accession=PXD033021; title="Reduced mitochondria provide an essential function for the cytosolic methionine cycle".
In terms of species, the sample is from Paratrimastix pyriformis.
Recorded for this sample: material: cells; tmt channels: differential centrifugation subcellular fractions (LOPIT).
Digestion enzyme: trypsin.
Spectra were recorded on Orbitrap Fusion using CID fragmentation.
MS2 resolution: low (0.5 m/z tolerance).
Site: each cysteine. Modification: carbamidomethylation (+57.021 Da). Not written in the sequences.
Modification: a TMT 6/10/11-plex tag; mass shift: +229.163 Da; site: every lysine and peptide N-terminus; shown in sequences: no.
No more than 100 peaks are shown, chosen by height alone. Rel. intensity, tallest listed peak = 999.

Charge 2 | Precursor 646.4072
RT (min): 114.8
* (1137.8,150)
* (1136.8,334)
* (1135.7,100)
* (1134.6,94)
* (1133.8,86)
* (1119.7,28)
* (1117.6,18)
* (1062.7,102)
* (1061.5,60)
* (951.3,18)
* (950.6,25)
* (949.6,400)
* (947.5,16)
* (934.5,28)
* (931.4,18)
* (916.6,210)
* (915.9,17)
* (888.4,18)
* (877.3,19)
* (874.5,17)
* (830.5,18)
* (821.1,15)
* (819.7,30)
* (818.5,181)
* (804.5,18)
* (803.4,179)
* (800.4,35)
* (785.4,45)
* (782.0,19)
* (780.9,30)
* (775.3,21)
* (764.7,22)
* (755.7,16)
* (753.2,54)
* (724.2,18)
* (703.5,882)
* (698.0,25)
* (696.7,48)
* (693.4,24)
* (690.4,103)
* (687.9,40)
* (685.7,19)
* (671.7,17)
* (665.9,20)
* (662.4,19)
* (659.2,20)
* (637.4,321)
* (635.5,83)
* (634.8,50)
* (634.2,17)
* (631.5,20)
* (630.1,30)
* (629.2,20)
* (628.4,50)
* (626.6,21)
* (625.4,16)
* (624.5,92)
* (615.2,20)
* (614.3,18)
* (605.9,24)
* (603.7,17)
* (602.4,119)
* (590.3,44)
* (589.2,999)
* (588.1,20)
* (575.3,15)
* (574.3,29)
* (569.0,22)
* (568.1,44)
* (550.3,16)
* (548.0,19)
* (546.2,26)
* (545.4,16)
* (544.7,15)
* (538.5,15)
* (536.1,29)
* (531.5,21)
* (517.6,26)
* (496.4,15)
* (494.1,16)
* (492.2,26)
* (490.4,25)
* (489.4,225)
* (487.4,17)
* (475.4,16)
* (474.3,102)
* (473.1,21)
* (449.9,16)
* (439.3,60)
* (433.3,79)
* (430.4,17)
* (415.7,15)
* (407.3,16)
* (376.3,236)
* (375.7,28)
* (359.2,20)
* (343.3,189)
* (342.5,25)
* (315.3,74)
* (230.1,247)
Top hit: IMDTLLK, 0.99
Mods: only the fixed ones; Molecular formula: C53[13C]8H108N10[15N]2O15S; Error: +0.9 ppm; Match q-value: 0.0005; Protein: CCR4-NOT transcription complex subunit 1 (PAPYR_2662, A0ABQ8UNT2); Taxon: Paratrimastix pyriformis; Order not fixed by the main ion series: none
Assigned peaks: 589.2 = b3, 703.5 = y4, 949.6 = y6, 637.4 = p-H2O++, 376.3 = y1, 489.4 = y2, 916.6 = b6, 343.3 = b1, 818.5 = y5, 803.4 = b5, 602.4 = y3, 690.4 = b4, 474.3 = b2, 315.3 = a1, 785.4 = b5-H2O, 590.3 = b3 13C, 819.7 = y5 13C, 950.6 = y6 13C, 490.4 = y2 13C, 804.5 = b5 13C, 475.4 = b2 13C